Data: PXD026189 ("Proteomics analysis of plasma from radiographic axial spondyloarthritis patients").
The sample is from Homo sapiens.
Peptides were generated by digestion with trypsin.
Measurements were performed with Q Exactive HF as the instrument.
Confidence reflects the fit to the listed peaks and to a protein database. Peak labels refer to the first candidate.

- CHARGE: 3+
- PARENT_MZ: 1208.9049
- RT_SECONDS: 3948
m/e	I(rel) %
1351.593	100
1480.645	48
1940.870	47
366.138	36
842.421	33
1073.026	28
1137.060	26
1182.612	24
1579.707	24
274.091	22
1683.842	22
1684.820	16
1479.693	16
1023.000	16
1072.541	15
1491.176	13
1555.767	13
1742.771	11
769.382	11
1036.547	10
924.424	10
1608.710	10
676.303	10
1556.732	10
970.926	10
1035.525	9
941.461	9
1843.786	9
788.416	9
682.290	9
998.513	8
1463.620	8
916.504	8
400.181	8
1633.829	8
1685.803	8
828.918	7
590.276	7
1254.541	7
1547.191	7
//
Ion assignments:
676.303 y11 2+
682.290 y5
788.416 b7
842.421 b14 2+
916.504 b8
924.424 y7
941.461 b16 2+
970.926 y16 2+
1023.000 b17 2+
1036.547 b9-NH3
1072.541 b18 2+
1137.060 b19 2+
1182.612 b10
1254.541 y10
1351.593 y11
1463.620 y12-NH3
1480.645 y12
1579.707 y13
1683.842 b14
1742.771 y14
1940.870 y16
Hits: {"KLC(cam)MAALKHQ(deam)PQEFPTYVEPTNDEIC(cam)EAFR as its M+1 isotope": "90%"}
Modifications: carbamidomethylation on C3, deamidation on Q10 and carbamidomethylation on C26; Molecular formula: C159H243N41O50S3; Measured neutral mass: 3623.693 Da (M+1 peak); Residues the ladder does not order: K1-L7, H9-Q10, P11-F14, P15-T16, T21-D23, E24-I25, C26-R30